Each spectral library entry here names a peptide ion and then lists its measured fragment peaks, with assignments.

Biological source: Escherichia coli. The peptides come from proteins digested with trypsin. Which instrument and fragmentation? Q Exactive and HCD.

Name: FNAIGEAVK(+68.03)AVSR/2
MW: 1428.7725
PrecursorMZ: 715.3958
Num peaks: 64
102.056 3 immonium E
104.053 4
109.396 3
110.072 8
113.071 4
120.081 36 immonium F
129.103 6
130.086 3
136.076 8
143.118 3
147.113 5
152.107 100
157.134 5
158.093 4 y1-NH3+
159.092 4
169.134 8
175.119 18 y1+
180.102 4
186.088 5 internal NA
187.108 3 internal VS
189.070 4
197.129 4
215.138 5
217.097 7
228.135 3
234.124 3 a2+
245.092 7 b2-NH3+
262.119 60 b2+
262.151 8 y2+
268.166 4 internal K(+68.03)A
274.187 10
288.136 4
304.096 7
333.156 46 b3+
361.220 3 y3+
367.236 3 internal AVK(+68.03)
381.250 3
390.210 3
401.218 9
407.230 3
421.245 10
432.258 9 y4+
448.251 5
470.262 3
492.284 3
563.278 3
616.383 6
628.380 11 y5+
692.317 5
727.447 11 y6+
731.405 9
798.486 16 y7+
805.404 8
830.476 11
892.417 9
903.490 3
918.492 6
927.527 8 y8+
984.548 64 y9+
989.531 10
990.522 5
1026.599 7
1097.630 19 y10+
1168.676 11 y11+
Match probability: 0.99

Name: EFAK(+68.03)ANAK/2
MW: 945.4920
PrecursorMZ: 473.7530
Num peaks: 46
120.081 49 immonium F
129.102 13 y1-H2O+
130.087 7 y1-NH3+
147.113 16 y1+
152.107 100
152.120 2
169.134 3
175.119 2
177.102 19
186.089 7 internal AN
201.087 2
204.103 2
205.098 2
218.151 16 y2+
226.733 1
231.113 31
240.171 2 internal AK(+68.03)-CO
249.123 22 a2+
257.125 1 internal ANA
259.109 3 b2-H2O+
268.166 9 internal AK(+68.03)
315.166 3 y3-NH3+
321.644 2
326.170 2
332.194 13 y3+
335.698 2 y6++
339.203 2 internal AK(+68.03)A
359.203 3
366.789 2
370.581 1
382.207 2 internal K(+68.03)AN
386.203 2 y4-NH3+
401.219 3
403.230 44 y4+
418.232 7
453.245 2 internal AK(+68.03)AN
467.756 1
524.281 2
526.261 2
547.272 9
599.354 21 y5+
654.357 2
670.386 22 y6+
684.373 2
743.391 9
828.984 2
Match probability: 0.99

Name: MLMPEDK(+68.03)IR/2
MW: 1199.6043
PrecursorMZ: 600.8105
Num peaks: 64
104.053 26 immonium M
110.072 6
120.081 5
129.102 8
130.087 5
136.076 5
143.081 10
147.113 9
152.107 56
159.092 2
169.134 12
171.112 2
171.149 6
172.116 14
173.129 2
175.119 14 y1+
187.090 1
191.084 5
199.108 6 internal PE-CO
199.144 2
201.106 2
201.124 2
215.121 4
217.115 2
217.137 87 a2+
219.080 1
227.102 3 internal PE
229.118 1
240.170 2
243.116 1
245.132 53 b2+
268.166 1
270.183 2
276.101 2
288.203 1 y2+
294.181 1
312.155 5 internal DK(+68.03)
342.130 2 internal PED
376.172 2 b3+
409.208 2
413.227 43 y6++
454.746 1
478.750 3 y7++
484.325 13 y3+
491.236 1
538.252 5 internal PEDK(+68.03)
567.291 4
568.790 4
595.284 4
604.321 2
623.333 2
651.337 1 internal PEDK(+68.03)I
658.371 2
728.394 16 y5+
735.363 4
806.400 6
808.414 4 y6-NH3+
823.397 3
825.447 100 y6+
854.487 2
956.485 23 y7+
970.562 3
1002.521 5
1069.571 3 y8+
Match probability: 0.99

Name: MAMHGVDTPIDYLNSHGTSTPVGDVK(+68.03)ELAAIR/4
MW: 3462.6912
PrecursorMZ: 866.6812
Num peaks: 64
101.071 5
102.055 6 immonium E
104.053 4 immonium M
110.072 25 immonium H
116.071 4
120.081 22
129.102 13
136.076 22 immonium Y
140.119 5
152.107 100
158.092 4 y1-NH3+
163.112 4
169.134 17 internal PV-CO
175.119 41 y1+
183.077 4
183.149 4
197.129 8 internal PV
200.139 4 internal LN-CO
212.103 6
215.139 4
228.134 4 internal LN
254.150 4 internal PVG
288.203 12 y2+
296.196 4 internal VK(+68.03)
298.176 5 internal TPV
308.160 5 internal K(+68.03)E-H2O
326.172 15 internal K(+68.03)E
359.240 24 y3+
369.177 19 internal PVGD
430.278 34 y4+
434.767 12 y7++
439.257 4 internal K(+68.03)EL
443.189 6 a4+
468.246 5 internal GDVK(+68.03)
471.184 9 b4+
528.205 5 b5+
543.362 33 y5+
571.322 6
627.273 10 b6+
668.390 5 y12++
672.405 56 y6+
742.300 12 b7+
825.325 4
843.347 12 b8+
868.527 54 y7+
967.595 7 y8+
970.942 4 b18++
1005.432 4
1005.949 4 b19-NH3++
1043.462 4
1046.969 8
1053.484 4 b10+
1055.973 13 b20-H2O++
1064.972 5 b20++
1065.473 8 b20++ isotope
1082.643 4
1139.644 20 y10+
1163.036 4 b22++
1164.030 4
1168.516 8 b11+
1249.071 10 b24++
1298.600 7 b25++
1300.080 5
1307.115 8
Match probability: 0.99